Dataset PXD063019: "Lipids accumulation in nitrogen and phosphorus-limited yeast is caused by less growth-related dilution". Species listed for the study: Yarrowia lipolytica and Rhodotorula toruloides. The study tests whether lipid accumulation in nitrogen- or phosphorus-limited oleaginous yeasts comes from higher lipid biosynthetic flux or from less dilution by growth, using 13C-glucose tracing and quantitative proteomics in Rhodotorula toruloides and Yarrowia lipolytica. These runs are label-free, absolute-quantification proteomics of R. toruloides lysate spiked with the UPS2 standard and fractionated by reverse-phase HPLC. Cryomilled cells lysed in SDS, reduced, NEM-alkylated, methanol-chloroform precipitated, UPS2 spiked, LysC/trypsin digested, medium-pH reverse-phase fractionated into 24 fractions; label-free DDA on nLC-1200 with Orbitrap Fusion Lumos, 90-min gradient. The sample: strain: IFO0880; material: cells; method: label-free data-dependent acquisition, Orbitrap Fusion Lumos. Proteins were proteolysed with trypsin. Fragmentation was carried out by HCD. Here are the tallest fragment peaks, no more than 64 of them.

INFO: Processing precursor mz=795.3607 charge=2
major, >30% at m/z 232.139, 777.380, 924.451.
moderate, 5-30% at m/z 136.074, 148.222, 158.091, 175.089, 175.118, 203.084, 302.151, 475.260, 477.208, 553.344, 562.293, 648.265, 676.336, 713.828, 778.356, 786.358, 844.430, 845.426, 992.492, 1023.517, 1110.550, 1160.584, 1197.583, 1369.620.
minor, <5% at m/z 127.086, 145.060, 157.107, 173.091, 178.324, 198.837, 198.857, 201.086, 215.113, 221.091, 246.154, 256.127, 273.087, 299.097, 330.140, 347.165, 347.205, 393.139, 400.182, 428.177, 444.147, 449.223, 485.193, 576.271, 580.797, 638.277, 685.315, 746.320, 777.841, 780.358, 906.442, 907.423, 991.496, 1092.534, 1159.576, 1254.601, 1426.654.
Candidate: YGN(deam)GSSVFTNSGATAR (confidence 99%)
Mods: deamidation on N3 | Molecular formula: C66H100N20O26 | Error: -3.1 ppm | Share of listed intensity explained: 54% | Backbone bonds with an ion: 14 of 15 | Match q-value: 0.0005 | Observed mass: 1588.707 Da
Fragment annotation: 924.451 y9, 777.380 y8, 1110.550 y11, 1023.517 y10, 676.336 y7, 1197.583 y12, 136.074 imm. Y, 175.118 y1, 562.293 y6, 203.084 b2-H2O, 713.828 y15 2+, 475.260 y5, 1369.620 y14, 786.358 precursor-H2O 2+, 158.091 y1-NH3, 648.265 b7-H2O, 1254.601 y13, 906.442 y9-H2O, 1426.654 y15, 330.140 int NSGA, 221.091 b2, 145.060 int GS, 685.315 y14 2+, 157.107 y1-H2O, 347.205 y3, 246.154 y2, 1092.534 y11-H2O, 393.139 b4, 907.423 y9-NH3, 173.091 int AT